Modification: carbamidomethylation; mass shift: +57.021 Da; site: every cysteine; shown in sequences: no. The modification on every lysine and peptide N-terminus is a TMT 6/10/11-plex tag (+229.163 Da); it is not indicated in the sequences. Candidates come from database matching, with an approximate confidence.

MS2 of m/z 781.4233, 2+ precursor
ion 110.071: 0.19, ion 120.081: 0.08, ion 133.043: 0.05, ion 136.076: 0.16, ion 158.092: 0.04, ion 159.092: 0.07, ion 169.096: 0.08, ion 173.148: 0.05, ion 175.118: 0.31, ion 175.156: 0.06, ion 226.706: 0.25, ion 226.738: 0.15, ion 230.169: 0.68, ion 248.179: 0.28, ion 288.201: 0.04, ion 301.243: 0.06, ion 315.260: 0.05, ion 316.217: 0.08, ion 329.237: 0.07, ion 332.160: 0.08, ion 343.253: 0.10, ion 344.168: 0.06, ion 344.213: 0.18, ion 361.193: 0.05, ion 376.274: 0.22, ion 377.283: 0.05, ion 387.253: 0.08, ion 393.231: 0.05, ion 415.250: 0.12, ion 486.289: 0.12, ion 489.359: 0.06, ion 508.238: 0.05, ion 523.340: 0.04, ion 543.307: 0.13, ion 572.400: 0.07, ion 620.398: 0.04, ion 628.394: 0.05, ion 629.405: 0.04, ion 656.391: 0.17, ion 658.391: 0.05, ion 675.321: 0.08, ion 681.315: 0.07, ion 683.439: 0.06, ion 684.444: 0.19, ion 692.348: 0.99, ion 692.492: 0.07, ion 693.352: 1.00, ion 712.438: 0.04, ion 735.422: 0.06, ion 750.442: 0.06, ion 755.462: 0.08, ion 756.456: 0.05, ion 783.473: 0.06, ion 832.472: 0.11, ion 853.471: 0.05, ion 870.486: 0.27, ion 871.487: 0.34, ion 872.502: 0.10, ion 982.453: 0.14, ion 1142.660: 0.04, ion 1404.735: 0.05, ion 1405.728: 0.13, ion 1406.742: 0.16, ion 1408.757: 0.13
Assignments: 175.118 y1 +R; 361.193 y2 +W; 692.348 y5 +PAY; 344.213 b1 +N; 415.250 b2 +A; 486.289 b3 +A; 543.307 b4 +G; 656.391 b5 +L; 755.462 b6 +V; 870.486 b7 +D; 158.092 y1-NH3; 344.168 y2-NH3; 675.321 y5-NH3; 316.217 a1; 387.253 a2; 628.394 a5; 332.160 int(PAY); 136.076 Y immonium; 159.092 W immonium; 230.169 whole tag; 756.456 b6 M+1
Likeliest peptide: NAAGLVDPAYWR
How sure: probable
Monoisotopic mass: 1560.8252 Da | Mass error: +4.4 ppm | Share of listed intensity explained: 43% | Cleavages seen: 9 of 11 | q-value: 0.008 | Residues whose order the peaks leave open: P8-Y10

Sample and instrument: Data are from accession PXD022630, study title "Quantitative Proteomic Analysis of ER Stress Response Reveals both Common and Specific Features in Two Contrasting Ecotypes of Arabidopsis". The sample under study is from Arabidopsis thaliana. Sample details: material: whole seedlings. Peptides were generated by digestion with trypsin. The instrument was Q Exactive, and the fragmentation method was HCD.